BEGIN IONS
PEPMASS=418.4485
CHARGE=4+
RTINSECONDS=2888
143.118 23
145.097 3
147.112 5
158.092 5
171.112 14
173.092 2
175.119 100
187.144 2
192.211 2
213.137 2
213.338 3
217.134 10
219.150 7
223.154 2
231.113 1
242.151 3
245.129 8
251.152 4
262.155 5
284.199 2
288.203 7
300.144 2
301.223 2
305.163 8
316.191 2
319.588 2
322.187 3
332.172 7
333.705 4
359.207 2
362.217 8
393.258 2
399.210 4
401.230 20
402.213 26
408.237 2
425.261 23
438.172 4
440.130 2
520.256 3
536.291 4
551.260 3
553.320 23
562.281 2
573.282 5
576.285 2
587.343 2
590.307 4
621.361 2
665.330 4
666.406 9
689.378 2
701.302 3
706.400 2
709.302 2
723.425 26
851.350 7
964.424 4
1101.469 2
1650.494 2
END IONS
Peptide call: VAVDGQHIC(+57.02)EYSHR - 99%
Mods: carbamidomethylation on C9; Chemical formula: C70H107N23O23S; Calculated mass: 1669.7631 Da; Precursor mass error: +1.1 ppm; Intensity explained: 45%; Bond coverage: 9 of 13; Taxon: Rattus norvegicus; Measured neutral mass: 1669.765 Da; Order taken from the database: V1-A2, D4-Q6, S12-H13
What each peak is: 143.12 -> a(2), 158.09 -> y(1)-NH3, 171.11 -> b(2), 175.12 -> y(1), 223.15 -> int(HI-CO), 231.11 -> y(5)+++, 251.15 -> int(HI), 399.21 -> y(3), 402.21 -> b(8)-NH3++, 438.17 -> int(DGQH), 562.28 -> y(4), 701.30 -> y(11)++, 851.35 -> y(6), 964.42 -> y(7), 1101.47 -> y(8)
Likely also present: LGLQHLR/2 at m/z 418.76, with 284.20 -> b(3), 288.20 -> y(2), 425.26 -> y(3), 553.32 -> y(4), 666.41 -> y(5), 723.43 -> y(6)

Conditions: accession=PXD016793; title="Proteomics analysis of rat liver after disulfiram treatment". Biological source: Rattus norvegicus. Sample details: strain: Sprague-Dawley; material: liver; treatment: disulfiram; dose: 100 mg/kg body weight; medium: standard diet; time: 12 weeks. Protein cleavage by trypsin. MS instrument: Q Exactive | fragmentation: HCD.